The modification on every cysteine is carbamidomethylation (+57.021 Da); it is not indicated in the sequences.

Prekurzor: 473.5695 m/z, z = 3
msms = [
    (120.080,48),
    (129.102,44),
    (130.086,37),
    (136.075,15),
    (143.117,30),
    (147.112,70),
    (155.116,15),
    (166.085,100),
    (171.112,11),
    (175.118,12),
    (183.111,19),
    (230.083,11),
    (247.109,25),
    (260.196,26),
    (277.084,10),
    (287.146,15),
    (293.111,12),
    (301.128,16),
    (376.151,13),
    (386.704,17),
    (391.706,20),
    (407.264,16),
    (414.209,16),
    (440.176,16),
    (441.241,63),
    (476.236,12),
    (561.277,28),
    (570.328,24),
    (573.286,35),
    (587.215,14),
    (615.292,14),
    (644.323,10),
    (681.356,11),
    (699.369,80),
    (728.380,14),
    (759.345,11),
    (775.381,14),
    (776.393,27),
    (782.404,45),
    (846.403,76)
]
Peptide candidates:
  HYIFVDAPAEEK	firm
Bonds covered: 8 of 11; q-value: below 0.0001; Residues the ladder does not order: H1-Y2, A9-E11
Fragment assignments: y1 = 147.112; y4 = 476.236; y5 = 573.286; y5^2+ = 287.146; y6 = 644.323; y7 = 759.345; b2 = 301.128; b3 = 414.209; b4 = 561.277; b6 = 775.381; b7 = 846.403; y1-H2O = 129.102; y1-NH3 = 130.086; immonium F = 120.080; immonium Y = 136.075

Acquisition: The origin of the sample is Caenorhabditis elegans. Recorded for this sample: material: embryos; treatment: heat stress (26 °C); extract: GFP-Trap immunoprecipitation. Digested with trypsin. Mass spectrometer Orbitrap Exploris 480, fragmentation HCD.